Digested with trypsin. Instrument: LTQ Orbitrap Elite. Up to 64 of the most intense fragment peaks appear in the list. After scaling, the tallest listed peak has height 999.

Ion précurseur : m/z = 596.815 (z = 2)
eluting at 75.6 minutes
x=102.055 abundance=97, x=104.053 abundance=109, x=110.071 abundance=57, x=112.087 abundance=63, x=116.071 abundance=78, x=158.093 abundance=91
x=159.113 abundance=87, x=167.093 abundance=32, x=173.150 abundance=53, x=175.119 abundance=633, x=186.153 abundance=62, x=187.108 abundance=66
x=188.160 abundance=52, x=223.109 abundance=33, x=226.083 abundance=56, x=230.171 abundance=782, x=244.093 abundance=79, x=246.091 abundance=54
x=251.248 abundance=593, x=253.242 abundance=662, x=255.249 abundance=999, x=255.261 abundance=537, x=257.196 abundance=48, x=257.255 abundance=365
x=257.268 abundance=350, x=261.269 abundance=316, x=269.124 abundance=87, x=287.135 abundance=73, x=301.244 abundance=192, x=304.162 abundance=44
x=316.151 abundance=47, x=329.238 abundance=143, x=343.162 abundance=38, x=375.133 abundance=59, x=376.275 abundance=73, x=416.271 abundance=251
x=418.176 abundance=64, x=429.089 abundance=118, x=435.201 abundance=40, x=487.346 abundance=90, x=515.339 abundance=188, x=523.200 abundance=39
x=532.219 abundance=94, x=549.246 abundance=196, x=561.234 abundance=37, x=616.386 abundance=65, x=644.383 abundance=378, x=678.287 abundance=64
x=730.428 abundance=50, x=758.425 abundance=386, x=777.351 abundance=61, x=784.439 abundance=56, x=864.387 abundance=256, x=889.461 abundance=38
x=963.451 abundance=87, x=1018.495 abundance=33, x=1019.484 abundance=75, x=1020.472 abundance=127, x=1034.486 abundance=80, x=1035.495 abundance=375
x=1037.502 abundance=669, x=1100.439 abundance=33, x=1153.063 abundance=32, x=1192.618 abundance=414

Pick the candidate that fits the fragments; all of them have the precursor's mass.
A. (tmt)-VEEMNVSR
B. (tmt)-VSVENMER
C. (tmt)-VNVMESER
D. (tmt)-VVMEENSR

(tmt)-VSVENMER, labeled B. b and y ions matched: 4 for A, 13 for B, 6 for C and 4 for D.

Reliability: 0.99
Matched peaks:
- E immonium, 102.055
- M immonium, 104.053
- R-NH3 immonium, 112.087
- y1-NH3, 158.093
- y1, 175.119
- intact tag, 230.171
- y2-NH3, 287.135
- a1, 301.244
- y2, 304.162
- internal-SVE, 316.151
- b1, 329.238
- internal-VEN, 343.162
- internal-ENM, 375.133
- b2, 416.271
- y3-NH3, 418.176
- y3, 435.201
- a3, 487.346
- b3, 515.339
- y4-NH3, 532.219
- y4, 549.246
- a4, 616.386
- b4, 644.383
- y5, 678.287
- a5, 730.428
- b5, 758.425
- y6, 777.351
- y7, 864.387
- b6, 889.461
- precursor, 1192.618